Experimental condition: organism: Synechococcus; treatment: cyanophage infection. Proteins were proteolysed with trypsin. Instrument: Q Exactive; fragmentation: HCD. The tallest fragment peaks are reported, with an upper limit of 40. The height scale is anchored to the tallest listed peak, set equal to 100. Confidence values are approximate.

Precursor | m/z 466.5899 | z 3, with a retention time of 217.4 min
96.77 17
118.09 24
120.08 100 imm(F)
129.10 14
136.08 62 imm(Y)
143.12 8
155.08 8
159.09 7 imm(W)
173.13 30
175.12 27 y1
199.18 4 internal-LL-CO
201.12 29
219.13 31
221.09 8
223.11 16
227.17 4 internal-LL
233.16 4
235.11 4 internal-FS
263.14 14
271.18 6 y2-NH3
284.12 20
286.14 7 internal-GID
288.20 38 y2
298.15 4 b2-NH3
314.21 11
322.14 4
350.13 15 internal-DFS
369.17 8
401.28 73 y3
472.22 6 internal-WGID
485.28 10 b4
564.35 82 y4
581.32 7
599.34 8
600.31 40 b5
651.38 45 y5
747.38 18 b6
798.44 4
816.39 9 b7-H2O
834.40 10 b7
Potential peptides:
  KWGIDFSYLLR (prob. 99%)
Formula: C68H100N16O16
Theoretical neutral mass: 1396.7503 Da
Mass error: -1.8 ppm
Explained intensity: 68%
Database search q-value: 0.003
Measured neutral mass: 1396.748 Da
Order not shown by the fragments: K1-I4